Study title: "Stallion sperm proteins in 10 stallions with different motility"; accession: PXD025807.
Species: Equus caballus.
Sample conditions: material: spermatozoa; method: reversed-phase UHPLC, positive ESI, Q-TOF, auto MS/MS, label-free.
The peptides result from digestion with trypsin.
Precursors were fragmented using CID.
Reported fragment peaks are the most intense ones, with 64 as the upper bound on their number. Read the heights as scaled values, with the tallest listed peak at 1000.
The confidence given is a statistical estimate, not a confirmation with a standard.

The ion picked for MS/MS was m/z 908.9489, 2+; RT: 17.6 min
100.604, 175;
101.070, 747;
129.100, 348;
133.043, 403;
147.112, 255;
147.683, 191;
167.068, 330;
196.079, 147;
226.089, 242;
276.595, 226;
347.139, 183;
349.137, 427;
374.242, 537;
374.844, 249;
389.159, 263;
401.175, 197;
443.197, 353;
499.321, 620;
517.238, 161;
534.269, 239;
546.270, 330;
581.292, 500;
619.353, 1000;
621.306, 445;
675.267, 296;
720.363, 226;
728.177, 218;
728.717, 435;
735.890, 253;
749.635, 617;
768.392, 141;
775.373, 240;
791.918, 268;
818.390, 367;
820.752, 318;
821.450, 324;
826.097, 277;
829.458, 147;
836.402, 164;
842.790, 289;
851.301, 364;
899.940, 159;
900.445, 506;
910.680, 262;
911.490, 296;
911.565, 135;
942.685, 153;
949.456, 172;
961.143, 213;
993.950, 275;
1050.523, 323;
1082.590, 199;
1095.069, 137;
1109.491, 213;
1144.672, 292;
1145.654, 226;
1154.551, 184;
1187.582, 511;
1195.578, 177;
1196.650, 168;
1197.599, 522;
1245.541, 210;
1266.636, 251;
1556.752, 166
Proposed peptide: SMQLGLHTQTVSC(cam)LNK
Confidence: high, 90%
Competing matches: -
PTMs: carbamidomethylation on C13; Elemental formula: C75H129N23O25S2; Calculated monoisotopic mass: 1815.8971 Da; Matched intensity: 28%; Backbone bonds with an ion: 10 of 15; Source protein: Actin-like protein 7A (ACTL7A, F6R304); Position in protein: 343-358; Protein's organism: Equus caballus; Measured neutral mass: 1815.883 Da; Order not fixed by the main ion series: S1-Q3, L4-G5, T8-T10
Peak assignments:
  101.070 immonium Q
  374.242 y3
  1187.582 y10
  900.445 p-NH3++
  621.306 y5
  133.043 immonium C(cam)
  443.197 b4-NH3
  1050.523 y9
  147.112 y1
  735.890 y13++
  534.269 y4
  720.363 y6
  347.139 b3
  1556.752 b14
  517.238 b5
  899.940 p-H2O++